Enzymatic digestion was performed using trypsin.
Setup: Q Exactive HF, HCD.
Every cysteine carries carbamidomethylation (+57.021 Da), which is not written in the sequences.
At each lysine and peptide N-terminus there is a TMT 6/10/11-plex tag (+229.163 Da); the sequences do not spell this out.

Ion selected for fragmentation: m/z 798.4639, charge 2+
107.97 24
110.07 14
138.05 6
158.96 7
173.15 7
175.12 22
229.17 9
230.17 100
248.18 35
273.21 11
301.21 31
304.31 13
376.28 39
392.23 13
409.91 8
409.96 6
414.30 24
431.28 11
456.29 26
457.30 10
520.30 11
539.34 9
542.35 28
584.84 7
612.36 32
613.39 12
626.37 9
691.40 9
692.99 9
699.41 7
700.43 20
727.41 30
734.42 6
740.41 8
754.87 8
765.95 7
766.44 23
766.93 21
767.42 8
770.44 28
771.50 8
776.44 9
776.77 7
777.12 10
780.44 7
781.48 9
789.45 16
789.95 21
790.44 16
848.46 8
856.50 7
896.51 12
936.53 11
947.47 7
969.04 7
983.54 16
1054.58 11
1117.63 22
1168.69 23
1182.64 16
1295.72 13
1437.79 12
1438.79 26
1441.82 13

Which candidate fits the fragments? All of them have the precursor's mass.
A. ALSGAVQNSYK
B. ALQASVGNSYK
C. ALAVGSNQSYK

Answer: B

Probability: 0.99
Peak identities:
376.28 → y1
539.34 → y2
626.37 → y3
740.41 → y4
896.51 → y6
983.54 → y7
1054.58 → y8
1182.64 → y9
1295.72 → y10
301.21 → b1
414.30 → b2
542.35 → b3
613.39 → b4
700.43 → b5
856.50 → b7
781.48 → b6-H2O
273.21 → a1
789.45 → parent-H2O^2+
789.95 → parent-NH3^2+
230.17 → whole tag